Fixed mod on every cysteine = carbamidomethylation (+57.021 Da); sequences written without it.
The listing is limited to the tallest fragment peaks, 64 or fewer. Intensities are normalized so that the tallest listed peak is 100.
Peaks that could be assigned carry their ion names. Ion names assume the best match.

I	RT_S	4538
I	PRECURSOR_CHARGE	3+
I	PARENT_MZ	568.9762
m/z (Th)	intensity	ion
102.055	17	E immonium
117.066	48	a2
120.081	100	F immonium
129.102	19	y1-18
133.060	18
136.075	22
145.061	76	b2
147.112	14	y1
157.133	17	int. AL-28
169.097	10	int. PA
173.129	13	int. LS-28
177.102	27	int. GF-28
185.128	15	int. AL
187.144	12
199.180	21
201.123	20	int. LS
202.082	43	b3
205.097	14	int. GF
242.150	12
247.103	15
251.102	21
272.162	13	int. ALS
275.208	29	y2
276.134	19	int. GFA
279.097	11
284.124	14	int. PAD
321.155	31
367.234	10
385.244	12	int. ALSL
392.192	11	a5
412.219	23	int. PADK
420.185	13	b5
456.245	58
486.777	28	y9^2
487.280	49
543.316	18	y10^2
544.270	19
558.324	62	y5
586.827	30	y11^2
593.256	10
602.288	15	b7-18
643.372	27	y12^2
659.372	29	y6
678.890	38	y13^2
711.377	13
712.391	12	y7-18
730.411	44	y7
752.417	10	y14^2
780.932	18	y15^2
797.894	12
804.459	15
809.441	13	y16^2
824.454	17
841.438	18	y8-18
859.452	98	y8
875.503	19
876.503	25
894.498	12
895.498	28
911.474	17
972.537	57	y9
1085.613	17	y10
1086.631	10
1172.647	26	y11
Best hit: SGGFALSLIEATPADKK
Assignment confidence: almost certain, 99%
Molecular formula: C76H125N19O25
Intensity explained: 70%
Backbone bonds with an ion: 14 of 16
Measured neutral mass: 1703.907 Da
Stretches of unproven order: P13-D15

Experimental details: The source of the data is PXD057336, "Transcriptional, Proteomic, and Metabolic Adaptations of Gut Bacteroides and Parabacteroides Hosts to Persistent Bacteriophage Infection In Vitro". Pellets and lyophilized supernatants were lysed in SDS/TEAB, reduced with DTT, alkylated with IAA and trypsin-digested on S-Trap columns. 1D nanoLC-MS/MS ran on a 75 cm C18 column with a 140 min gradient on an Orbitrap Exploris 480, top-15 DDA. The peptides come from proteins digested with trypsin. Measured on Orbitrap Exploris 480 (HCD).